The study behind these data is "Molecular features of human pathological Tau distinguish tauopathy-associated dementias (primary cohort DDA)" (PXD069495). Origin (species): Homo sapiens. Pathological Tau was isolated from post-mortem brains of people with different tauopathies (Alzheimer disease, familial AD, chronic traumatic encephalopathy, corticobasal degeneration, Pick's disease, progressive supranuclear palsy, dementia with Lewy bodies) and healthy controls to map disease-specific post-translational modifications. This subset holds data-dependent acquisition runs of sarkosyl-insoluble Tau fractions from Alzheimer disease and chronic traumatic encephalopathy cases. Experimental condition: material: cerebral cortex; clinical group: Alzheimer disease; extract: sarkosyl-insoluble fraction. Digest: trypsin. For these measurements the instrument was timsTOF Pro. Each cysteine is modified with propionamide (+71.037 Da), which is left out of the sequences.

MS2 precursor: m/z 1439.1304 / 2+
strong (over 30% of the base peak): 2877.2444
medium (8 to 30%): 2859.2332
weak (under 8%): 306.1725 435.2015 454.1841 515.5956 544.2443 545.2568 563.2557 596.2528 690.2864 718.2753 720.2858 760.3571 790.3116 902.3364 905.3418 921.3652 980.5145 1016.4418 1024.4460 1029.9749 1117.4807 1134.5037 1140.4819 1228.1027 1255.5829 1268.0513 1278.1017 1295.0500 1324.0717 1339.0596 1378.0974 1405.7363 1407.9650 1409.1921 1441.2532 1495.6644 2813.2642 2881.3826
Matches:
* EAQNTCAMLTTFNEIDM(+15.99)SNIQEMR (strong)
Modifications: oxidation on M17
Molecular formula: C116H189N33O44S4
Calculated mass: 2876.2449 Da
Error: +0.5 ppm
Intensity explained: 70%
Bond coverage: 7 of 23
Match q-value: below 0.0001
Protein match: Dihydrolipoyllysine-residue succinyltransferase component of 2-oxoglutarate dehydrogenase complex, mitochondrial (DLST, P36957)
Precursor neutral mass: 2876.246 Da
What each peak is: 435.2015 y3, 544.2443 b5, 545.2568 y4-H2O, 563.2557 y4, 690.2864 a6, 718.2753 b6, 902.3364 b8-H2O, 1024.4460 y8, 1117.4807 b10-NH3, 1134.5037 b10, 1495.6644 y12, 2877.2444 p